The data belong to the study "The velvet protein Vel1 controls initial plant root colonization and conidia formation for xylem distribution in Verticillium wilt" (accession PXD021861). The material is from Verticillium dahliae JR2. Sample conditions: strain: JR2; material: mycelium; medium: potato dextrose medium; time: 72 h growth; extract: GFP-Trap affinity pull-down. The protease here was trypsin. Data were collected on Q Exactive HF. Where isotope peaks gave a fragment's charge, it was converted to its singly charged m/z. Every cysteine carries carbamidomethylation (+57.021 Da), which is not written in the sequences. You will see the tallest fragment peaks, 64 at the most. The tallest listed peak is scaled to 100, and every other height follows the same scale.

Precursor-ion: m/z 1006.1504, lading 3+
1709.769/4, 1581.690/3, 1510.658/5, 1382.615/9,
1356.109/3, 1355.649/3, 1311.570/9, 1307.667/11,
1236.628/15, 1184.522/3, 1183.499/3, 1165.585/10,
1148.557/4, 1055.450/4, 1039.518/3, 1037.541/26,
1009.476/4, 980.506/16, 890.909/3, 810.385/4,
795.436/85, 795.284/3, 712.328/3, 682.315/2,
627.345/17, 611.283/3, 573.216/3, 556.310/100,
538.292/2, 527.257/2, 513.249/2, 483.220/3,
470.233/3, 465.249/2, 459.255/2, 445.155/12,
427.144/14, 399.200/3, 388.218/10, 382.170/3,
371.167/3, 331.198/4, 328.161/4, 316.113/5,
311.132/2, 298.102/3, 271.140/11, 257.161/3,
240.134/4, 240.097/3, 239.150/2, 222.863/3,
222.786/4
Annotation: PAA internal at 240.13 | QK internal at 257.16 | AQA internal at 271.14 | b3-H2O at 298.10 | b3 at 316.11 | QQA internal at 328.16 | y3 at 331.20 | QGGQ internal at 371.17 | y4 at 388.22 | QAQA internal at 399.20 | b4-H2O at 427.14 | b4 at 445.16 | y5 at 459.26 | PQEQ internal at 483.22 | y6-H2O at 538.29 | y6 at 556.31 | b5 at 573.22 | y7 at 627.35 | PQEQQA internal at 682.32 | y9 at 795.44 | b16++ at 890.91 | y11 at 980.51 | y12 at 1037.54 | b9 at 1055.45 | y13-NH3 at 1148.56 | y13 at 1165.59 | y14 at 1236.63 | y15 at 1307.67 | b11 at 1311.57 | b12 at 1382.62 | b13 at 1510.66 | b14 at 1581.69 | b15 at 1709.77
Best match: (ac)-ADSEQKPQEQQAQAQAAQGGQPAAPAGPSK (prob. 99%)
Chemical formula: C124H198N40O48 | Share of listed intensity explained: 87% | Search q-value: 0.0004 | From protein: proline--tRNA ligase (BJF96_g3605, A0A2J8F529) | Residues: 2-31 | Organism: Verticillium dahliae | Precursor neutral mass: 3015.429 Da | Residues the ladder does not order: A1-S3, K6-E9, G20-Q21, P22-A23, P28-K30